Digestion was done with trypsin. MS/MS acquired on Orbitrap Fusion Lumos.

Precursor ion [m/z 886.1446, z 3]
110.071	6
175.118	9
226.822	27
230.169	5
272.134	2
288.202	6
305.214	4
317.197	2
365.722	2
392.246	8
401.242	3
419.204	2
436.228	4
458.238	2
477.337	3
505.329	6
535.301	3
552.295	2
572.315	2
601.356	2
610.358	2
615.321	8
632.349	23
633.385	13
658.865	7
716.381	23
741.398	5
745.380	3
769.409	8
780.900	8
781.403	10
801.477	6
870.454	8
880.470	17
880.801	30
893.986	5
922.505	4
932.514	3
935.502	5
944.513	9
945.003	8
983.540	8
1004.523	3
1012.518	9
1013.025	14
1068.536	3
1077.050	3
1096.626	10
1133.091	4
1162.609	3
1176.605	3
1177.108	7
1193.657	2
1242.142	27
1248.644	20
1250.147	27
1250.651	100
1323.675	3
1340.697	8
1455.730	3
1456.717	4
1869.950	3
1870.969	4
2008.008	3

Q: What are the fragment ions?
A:
ion	m/z
H immonium	110.071
y(1)	175.118
y(2)-NH3	272.134
intact tag	305.214
b(1)	392.246
y(3)-NH3	419.204
y(3)	436.228
int PVFN	458.238
a(2)	477.337
b(2)	505.329
y(4)	535.301
b(8)(2+)	601.356
y(5)-NH3	615.321
y(5)	632.349
b(3)	633.385
b(9)(2+)	658.865
b(10)(2+)	716.381
y(6)	769.409
b(11)(2+)	780.900
b(11)(2+) isotope	781.403
b(5)	801.477
y(7)	870.454
p-NH3(3+)	880.470
p-NH3(3+) isotope	880.801
b(13)(2+)	893.986
b(6)	932.514
b(14)-H2O(2+)	935.502
b(14)(2+)	944.513
y(8)	983.540
b(15)-NH3(2+)	1004.523
y(17)(2+)	1012.518
y(17)(2+) isotope	1013.025
y(9)	1096.626
y(19)(2+)	1133.091
y(11)-NH3	1323.675
y(11)	1340.697
y(12)	1455.730
b(14)-NH3	1870.969

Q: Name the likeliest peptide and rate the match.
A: (tmtpro)-SIQPAMLRDDEILTHPVFNR (99%)

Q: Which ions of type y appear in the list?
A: y1, y3, y4, y5, y6, y7, y8, y9, y11, y12, y17 and y19.

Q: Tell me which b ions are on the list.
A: b1, b2, b3, b5, b6, b8, b9, b10, b11, b13 and b14.

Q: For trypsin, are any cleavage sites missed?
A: Yes; the enzyme missed 1, after R8.

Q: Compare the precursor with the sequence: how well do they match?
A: Taking 886.1449 as the calculated m/z, the error equals -0.3 ppm.